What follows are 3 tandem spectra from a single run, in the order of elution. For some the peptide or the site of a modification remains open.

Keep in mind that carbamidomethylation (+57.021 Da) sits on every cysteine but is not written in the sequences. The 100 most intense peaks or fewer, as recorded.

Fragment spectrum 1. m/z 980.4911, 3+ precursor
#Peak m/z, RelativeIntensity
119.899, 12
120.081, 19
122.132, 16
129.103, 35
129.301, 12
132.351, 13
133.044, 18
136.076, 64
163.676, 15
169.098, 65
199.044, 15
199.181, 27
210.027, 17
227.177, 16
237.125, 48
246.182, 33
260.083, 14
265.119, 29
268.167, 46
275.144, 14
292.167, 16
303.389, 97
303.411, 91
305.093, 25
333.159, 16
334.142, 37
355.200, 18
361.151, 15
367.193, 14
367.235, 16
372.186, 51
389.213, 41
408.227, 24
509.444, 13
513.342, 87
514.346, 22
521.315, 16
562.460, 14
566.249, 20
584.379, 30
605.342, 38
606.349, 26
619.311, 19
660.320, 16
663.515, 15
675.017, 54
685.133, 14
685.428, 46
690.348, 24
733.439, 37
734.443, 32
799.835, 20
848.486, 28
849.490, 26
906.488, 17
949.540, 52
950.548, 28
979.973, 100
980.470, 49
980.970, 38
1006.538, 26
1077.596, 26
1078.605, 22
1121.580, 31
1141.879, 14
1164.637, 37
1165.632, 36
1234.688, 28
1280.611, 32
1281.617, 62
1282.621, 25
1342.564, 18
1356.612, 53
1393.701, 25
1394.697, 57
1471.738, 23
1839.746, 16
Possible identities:
1) TYSAPAVSTYSAPAVSGYSQTYTAPAVVK with an M+2 precursor - probable
PTMs: none
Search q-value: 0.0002
Order not fixed by the main ion series: T1-Y2, S3-V7, S8-V15, S16-Y18, P25-V27, V28-K29
Labelled peaks: 129.103 -> y1-H2O | 136.076 -> imm Y | 237.125 -> a2 | 246.182 -> y2 | 265.119 -> b2 | 268.167 -> PAV internal | 334.142 -> b3-H2O | 355.200 -> PAVS internal | 367.235 -> PAVV internal | 513.342 -> y5 | 514.346 -> y5 isotope | 584.379 -> y6 | 619.311 -> PAVSTY internal | 685.428 -> y7 | 690.348 -> b7 | 848.486 -> y8 | 849.490 -> y8 isotope | 949.540 -> y9 | 950.548 -> y9 isotope | 1077.596 -> y10 | 1078.605 -> y10 isotope | 1164.637 -> y11 | 1165.632 -> y11 isotope | 1471.738 -> y14

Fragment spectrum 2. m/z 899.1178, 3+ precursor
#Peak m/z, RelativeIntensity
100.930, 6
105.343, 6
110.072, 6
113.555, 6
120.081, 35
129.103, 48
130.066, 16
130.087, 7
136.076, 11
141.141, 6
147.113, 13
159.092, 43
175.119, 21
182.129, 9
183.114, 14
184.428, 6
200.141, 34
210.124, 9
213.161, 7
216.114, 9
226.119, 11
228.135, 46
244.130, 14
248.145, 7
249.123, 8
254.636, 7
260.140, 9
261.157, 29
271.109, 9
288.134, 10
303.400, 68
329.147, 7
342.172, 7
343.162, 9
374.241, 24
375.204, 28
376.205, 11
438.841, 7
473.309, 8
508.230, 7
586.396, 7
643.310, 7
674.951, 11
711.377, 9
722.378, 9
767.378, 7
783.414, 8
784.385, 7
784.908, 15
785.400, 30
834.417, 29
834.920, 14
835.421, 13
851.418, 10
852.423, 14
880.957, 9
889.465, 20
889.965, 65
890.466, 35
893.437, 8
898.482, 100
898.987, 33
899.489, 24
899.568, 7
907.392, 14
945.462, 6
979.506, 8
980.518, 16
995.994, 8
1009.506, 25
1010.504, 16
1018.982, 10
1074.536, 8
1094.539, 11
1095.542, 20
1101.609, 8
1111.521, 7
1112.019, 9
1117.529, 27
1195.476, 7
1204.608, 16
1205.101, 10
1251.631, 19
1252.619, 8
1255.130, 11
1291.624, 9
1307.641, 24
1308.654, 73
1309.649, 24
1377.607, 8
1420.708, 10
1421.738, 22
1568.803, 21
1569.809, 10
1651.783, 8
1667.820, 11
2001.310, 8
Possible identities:
1) WTGFNVGKHPPSTYEYDELVLNK with an M+1 precursor - probable
PTMs: none
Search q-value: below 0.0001
Order not fixed by the main ion series: W1-T2, G3-H9, P10-S12, T13-E18
Labelled peaks: 110.072 -> imm H | 120.081 -> imm F | 129.103 -> y1-H2O | 130.087 -> y1-NH3 | 136.076 -> imm Y | 147.113 -> y1 | 159.092 -> imm W | 244.130 -> y2-NH3 | 260.140 -> a2 | 261.157 -> y2 | 288.134 -> b2 | 374.241 -> y3 | 473.309 -> y4 | 586.396 -> y5 | 834.417 -> y14^2+ | 834.920 -> y14^2+ isotope | 835.421 -> y14^2+ 2nd isotope | 1009.506 -> b9-H2O | 1010.504 -> b9-H2O isotope | 1111.521 -> b19^2+ | 1112.019 -> b19^2+ isotope | 1291.624 -> b12-NH3 | 1308.654 -> b12 | 1309.649 -> b12 isotope | 1667.820 -> y14

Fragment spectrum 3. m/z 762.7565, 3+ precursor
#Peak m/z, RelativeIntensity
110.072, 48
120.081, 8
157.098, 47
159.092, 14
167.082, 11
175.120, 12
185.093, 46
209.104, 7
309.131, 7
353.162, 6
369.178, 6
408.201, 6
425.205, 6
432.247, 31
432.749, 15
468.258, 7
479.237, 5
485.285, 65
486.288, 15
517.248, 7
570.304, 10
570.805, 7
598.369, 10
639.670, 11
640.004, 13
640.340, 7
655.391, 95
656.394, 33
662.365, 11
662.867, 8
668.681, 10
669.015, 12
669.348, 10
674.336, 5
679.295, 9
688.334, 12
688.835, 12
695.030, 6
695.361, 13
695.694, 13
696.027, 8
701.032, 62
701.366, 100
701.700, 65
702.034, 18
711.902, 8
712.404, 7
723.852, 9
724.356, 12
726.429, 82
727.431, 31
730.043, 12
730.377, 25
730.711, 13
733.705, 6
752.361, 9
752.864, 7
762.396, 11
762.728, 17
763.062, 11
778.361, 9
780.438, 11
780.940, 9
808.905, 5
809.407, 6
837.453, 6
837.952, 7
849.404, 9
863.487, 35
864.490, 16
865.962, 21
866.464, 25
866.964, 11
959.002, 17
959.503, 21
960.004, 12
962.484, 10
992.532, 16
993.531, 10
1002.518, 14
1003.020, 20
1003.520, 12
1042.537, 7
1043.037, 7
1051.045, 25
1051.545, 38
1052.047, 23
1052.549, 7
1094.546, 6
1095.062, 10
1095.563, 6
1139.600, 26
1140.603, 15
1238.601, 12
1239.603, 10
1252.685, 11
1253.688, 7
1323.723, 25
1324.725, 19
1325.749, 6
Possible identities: no peptide assigned

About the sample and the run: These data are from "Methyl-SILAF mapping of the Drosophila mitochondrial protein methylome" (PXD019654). This sample is of Drosophila melanogaster origin. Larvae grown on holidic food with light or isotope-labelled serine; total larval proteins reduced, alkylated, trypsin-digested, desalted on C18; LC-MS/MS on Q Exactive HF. Proteolytic enzyme: trypsin. Fragmentation method: HCD.